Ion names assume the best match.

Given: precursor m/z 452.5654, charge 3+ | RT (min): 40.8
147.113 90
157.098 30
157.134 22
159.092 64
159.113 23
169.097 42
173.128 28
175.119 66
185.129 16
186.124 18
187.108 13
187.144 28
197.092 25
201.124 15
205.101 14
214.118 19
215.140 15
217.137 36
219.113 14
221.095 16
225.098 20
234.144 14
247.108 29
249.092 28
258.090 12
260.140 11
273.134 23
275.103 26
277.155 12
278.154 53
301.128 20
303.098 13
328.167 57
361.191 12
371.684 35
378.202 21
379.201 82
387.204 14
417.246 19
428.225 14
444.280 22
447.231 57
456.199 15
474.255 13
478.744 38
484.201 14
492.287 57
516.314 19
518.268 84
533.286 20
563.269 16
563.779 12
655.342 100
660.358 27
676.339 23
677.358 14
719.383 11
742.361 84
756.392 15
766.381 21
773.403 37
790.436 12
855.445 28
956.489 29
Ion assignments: 175.119 [y1+], 447.231 [y4+], 518.268 [y5+], 328.167 [y6++], 742.361 [y7+], 371.684 [y7++], 855.445 [y8+], 428.225 [y8++], 956.489 [y9+], 478.744 [y9++], 214.118 [b2+], 563.269 [y10-NH3++], 197.092 [b2-NH3+], 186.124 [a2+], 159.092 [W immonium]
Suggested sequence: VNWTLSHAGTNR (prob. 99%)
Elemental formula: C58H90N20O18 | Theoretical neutral mass: 1354.6742 Da | Intensity explained: 34% | Bond coverage: 8 of 11 | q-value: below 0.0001 | Precursor neutral mass: 1354.674 Da | Residues whose order the peaks leave open: V1-N2, G9-N11

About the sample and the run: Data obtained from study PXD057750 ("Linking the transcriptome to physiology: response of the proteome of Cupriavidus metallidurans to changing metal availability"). The sample comes from Cupriavidus metallidurans CH34. Experimental condition: medium: Tris-buffered mineral salt medium with sodium gluconate. Digestion protease: trypsin. These are HCD spectra acquired on Orbitrap Exploris 480.